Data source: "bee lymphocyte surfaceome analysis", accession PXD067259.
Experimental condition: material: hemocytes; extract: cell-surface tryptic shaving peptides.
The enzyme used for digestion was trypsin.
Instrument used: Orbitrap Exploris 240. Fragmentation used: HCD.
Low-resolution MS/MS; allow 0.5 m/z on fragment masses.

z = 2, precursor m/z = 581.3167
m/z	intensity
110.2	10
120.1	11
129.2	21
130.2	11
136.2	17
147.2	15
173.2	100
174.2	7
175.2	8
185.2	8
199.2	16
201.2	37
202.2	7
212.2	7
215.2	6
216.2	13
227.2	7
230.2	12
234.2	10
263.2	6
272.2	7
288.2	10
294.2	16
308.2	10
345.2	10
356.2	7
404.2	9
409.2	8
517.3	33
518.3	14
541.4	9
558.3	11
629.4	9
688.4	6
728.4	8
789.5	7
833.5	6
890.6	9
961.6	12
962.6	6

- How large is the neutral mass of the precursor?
  1160.619 Da, found by subtracting 1.00728 from the m/z and multiplying the difference by 2.

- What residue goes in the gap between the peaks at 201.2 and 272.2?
  Gap of 71.0 observed, consistent with residue mass 71.0 for alanine (A).

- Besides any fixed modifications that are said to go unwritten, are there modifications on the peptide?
  None to report.

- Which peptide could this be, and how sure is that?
  1) SLATTFHAVSK	0.99

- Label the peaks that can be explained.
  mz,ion
173.2,a2
201.2,b2
129.2,y1-H2O
147.2,y1
216.2,y2-H2O
961.6,y9
120.1,immonium F
110.2,immonium H
234.2,y2
541.4,y5
404.2,y4
890.6,y8
272.2,b3
789.5,y7
356.2,b4-NH3
962.6,y9 isotope
688.4,y6

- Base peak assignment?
  m/z 173.2 is due to a2, that is, the first 2 residues (SL), charge 1+, minus CO.

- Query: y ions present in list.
  y1, y2, y4, y5, y6, y7, y8 and y9.

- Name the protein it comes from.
  Protein disulfide-isomerase (LOC409911, A0A7M7TFL1), residues 163 to 173.

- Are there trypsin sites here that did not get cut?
  Count: 0.